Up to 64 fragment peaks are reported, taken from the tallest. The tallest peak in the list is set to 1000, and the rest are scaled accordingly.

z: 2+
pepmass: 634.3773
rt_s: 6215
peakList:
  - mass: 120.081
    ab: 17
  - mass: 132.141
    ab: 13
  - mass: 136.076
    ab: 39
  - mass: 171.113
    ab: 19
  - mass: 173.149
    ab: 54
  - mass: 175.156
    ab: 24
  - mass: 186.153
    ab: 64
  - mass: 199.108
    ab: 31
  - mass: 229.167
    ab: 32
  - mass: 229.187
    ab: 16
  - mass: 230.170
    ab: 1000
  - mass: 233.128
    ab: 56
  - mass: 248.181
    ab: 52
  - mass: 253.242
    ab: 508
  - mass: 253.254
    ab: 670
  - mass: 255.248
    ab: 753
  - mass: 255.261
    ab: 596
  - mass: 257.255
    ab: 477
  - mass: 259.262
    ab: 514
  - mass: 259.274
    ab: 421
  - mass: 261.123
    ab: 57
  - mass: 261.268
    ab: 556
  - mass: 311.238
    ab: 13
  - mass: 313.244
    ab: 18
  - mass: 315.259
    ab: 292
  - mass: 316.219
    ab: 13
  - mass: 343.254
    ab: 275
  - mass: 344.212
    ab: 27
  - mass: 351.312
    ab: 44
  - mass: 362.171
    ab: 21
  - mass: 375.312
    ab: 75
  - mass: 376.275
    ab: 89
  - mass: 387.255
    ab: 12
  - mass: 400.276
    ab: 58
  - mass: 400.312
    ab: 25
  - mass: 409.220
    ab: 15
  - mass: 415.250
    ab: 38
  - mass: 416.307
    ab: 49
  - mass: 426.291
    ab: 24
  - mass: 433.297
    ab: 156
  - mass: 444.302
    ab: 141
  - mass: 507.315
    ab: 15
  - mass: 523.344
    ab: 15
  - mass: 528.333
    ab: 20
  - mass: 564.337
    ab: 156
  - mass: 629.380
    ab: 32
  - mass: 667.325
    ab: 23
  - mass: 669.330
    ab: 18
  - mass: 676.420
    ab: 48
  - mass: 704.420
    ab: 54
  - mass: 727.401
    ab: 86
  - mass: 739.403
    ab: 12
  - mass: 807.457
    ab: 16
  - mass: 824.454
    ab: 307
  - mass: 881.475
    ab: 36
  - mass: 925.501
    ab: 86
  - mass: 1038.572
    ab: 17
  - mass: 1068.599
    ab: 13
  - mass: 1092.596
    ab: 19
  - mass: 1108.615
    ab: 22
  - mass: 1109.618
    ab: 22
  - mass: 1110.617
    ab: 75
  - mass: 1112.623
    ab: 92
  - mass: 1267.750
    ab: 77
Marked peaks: {"136.08": "imm. Y", "230.17": "tag ion", "315.26": "a1", "343.25": "b1", "362.17": "int TPY", "376.28": "y1", "416.31": "a2", "426.29": "b2-H2O", "433.30": "y2", "444.30": "b2", "523.34": "b3-H2O", "564.34": "y3", "676.42": "a4", "704.42": "b4", "727.40": "y4", "824.45": "y5", "925.50": "y6", "1267.75": "precursor"}
Best hit: (tmt)-ITPYMGK(tmt), probability 0.99
Mods: a TMT 6/10/11-plex tag on the N-terminus and a TMT 6/10/11-plex tag on K7; Molecular formula: C53[13C]8H100N10[15N]2O14S; Backbone bonds with an ion: 6 of 6; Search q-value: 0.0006; Observed mass: 1266.740 Da; Order not fixed by the main ion series: none

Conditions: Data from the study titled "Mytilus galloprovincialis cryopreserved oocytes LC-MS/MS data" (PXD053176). Source species: Mytilus galloprovincialis. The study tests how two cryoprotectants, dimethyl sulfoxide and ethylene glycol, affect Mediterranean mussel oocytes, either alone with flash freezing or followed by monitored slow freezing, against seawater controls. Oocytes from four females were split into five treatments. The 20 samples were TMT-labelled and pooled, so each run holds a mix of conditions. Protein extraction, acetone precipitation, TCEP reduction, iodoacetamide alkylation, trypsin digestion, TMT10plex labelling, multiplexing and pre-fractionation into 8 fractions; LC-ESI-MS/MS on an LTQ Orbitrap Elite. The sample: material: oocytes; multiplexed conditions: seawater control, DMSO 1.5 M, ethylene glycol 1.5 M, each cryoprotectant with flash freezing or monitored slow freezing; fraction: 7. Protein digestion was performed with trypsin. Data were collected on LTQ Orbitrap Elite.